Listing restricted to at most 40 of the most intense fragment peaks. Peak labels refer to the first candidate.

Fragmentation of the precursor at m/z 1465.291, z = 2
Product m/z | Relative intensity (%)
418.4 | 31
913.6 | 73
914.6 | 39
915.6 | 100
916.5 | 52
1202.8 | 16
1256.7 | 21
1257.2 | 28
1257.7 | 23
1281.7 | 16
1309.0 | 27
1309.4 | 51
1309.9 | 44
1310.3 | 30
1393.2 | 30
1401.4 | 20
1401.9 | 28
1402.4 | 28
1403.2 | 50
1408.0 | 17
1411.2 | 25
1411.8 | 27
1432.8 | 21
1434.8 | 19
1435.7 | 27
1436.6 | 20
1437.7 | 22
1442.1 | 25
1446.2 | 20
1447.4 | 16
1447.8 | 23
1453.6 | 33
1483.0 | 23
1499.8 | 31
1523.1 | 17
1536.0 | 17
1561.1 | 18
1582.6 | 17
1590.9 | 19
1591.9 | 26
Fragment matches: 913.6 -> y9; 1202.8 -> y12; 1590.9 -> y16; 1256.7 -> y25^2+; 418.4 -> b1; 915.6 -> b6; 914.6 -> y9 13C; 916.5 -> b6 13C
Possible identities:
- [iTRAQ8plex]-IPADVDPLTITSSLSSDGVLTVN[Deamidated]GPR: low, 50%
- something else: low, 50%
Measured neutral mass: 2928.567 Da

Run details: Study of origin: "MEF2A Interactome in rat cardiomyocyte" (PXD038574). Species: Rattus norvegicus. Sample details: strain: Sprague Dawley; material: primary neonatal cardiomyocytes; treatment: anti-Flag immunoprecipitation; medium: DMEM/F12 with 10% fetal bovine serum; mixed conditions: 3 Flag-MEF2A transfected and 3 non-transfected control IPs. The protein sample was treated with trypsin for digestion. Spectra were recorded on Orbitrap Fusion using CID fragmentation. The fragment scans are low resolution (about ±0.5 m/z).